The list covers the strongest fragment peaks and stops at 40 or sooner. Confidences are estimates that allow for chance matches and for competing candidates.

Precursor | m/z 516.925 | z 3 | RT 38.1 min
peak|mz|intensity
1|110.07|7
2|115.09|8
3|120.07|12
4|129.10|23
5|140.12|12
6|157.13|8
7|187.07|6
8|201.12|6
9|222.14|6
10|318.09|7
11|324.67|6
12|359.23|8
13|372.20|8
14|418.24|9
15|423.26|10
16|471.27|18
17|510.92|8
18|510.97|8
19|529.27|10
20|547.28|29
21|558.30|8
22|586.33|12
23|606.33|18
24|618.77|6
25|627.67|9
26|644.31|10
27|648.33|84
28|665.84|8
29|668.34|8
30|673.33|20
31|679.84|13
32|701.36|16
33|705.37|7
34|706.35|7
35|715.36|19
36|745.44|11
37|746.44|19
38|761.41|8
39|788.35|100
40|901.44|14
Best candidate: SRQVSDDLTERAAT 99%
Modified residues: none
Calculated mass: 1547.7540 Da
Bond coverage: 11 of 13
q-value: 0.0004
Protein match: Prohibitin 1 (PHB1, P35232)
Residues: 147-160
Taxon: Homo sapiens
Fragment assignments: 788.35 [b(7)]; 648.33 [y(6)]; 547.28 [y(5)]; 673.33 [b(6)]; 715.36 [b(13)^2+]; 471.27 [b(4)]; 901.44 [b(8)]; 679.84 [b(12)^2+]; 120.07 [y(1)]; 529.27 [y(5)-18]; 644.31 [b(11)^2+]; 418.24 [y(4)]; 372.20 [b(3)]; 558.30 [b(5)]; 761.41 [y(7)]; 510.92 [prec-18^3+]; 706.35 [b(13)-18^2+]; 318.09 [internal-SDD]; 324.67 [y(6)^2+]

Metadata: In terms of species, the sample is from Homo sapiens. Recorded for this sample: extract: HLA-I bound peptides (immunoprecipitation). These are peptides measured without any protease digest. Spectra were recorded on Orbitrap Fusion Lumos using HCD fragmentation.